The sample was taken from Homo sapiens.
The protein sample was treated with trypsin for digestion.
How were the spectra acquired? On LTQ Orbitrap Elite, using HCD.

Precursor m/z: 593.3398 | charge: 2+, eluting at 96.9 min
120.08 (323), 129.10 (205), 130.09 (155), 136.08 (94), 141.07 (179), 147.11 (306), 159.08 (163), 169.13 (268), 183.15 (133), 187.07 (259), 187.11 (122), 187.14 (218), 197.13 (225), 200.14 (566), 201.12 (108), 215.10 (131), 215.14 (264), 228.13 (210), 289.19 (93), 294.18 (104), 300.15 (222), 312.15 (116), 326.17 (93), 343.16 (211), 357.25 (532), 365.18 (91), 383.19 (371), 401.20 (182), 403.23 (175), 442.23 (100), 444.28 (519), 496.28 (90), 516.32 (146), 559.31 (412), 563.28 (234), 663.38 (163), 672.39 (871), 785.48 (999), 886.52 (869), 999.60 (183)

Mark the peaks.
y1	147.11
y3	357.25
y4	444.28
y5	559.31
y6	672.39
y7	785.48
y8	886.52
y9	999.60
b2	187.07
b3	300.15
b4	401.20
y1-H2O	129.10
y1-NH3	130.09
b4-H2O	383.19
b5-H2O	496.28
a2	159.08
internal LT-CO	187.14
internal LT-H2O	197.13
internal LT	215.14

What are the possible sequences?
ADLTLLDSPIK
Match confidence: 0.99
Competing matches: n/a

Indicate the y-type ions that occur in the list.
y1, y3, y4, y5, y6, y7, y8 and y9.